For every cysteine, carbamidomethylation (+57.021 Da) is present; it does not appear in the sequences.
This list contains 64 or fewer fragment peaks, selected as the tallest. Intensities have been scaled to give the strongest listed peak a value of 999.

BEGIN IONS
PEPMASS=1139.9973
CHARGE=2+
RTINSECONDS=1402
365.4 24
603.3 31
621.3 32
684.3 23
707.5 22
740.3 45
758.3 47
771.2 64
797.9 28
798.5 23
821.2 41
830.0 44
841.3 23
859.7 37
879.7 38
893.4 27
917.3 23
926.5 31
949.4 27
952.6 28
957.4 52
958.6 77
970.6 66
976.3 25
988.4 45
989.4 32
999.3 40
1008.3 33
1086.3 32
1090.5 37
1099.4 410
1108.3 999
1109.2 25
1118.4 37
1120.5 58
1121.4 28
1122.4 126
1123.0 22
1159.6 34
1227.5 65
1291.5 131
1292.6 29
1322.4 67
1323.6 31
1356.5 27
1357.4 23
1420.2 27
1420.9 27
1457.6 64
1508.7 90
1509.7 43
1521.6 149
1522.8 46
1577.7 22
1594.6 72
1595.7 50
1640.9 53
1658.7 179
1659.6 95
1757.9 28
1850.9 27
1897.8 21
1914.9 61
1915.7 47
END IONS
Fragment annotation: 684.3 -> y6 | 771.2 -> y7 | 957.4 -> y9 | 1120.5 -> y10 | 1291.5 -> y12 | 1521.6 -> y14 | 1658.7 -> y15 | 830.0 -> y15^2 | 958.6 -> y18^2 | 621.3 -> b6 | 758.3 -> b7 | 988.4 -> b9 | 1159.6 -> b11 | 1508.7 -> b14 | 1595.7 -> b15 | 1914.9 -> b18 | 603.3 -> b6-18 | 740.3 -> b7-18 | 970.6 -> b9-18 | 1577.7 -> b15-18 | 989.4 -> b9 13C | 1121.4 -> y10 13C | 1292.6 -> y12 13C | 1509.7 -> b14 13C | 1522.8 -> y14 13C | 1659.6 -> y15 13C | 1915.7 -> b18 13C
Assignment: TYVSAVHTEGNYGESGM[+15.9949]DAFK
Estimated confidence: confident
Mods: oxidation on M17 | Monoisotopic mass: 2277.9848 Da | Precursor mass error: -2.1 ppm | Protein: Metabotropic glutamate receptor 1 (Grm1, P97772) | Location: 225-245 | Protein's organism: Mus musculus | Precursor neutral mass: 2277.980 Da | Termini: one end was not made by the enzyme

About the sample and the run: The sample was taken from Mus musculus. The digesting enzyme was trypsin. How were the spectra acquired? On LTQ Orbitrap, using CID. The fragment scans are low resolution (about ±0.5 m/z).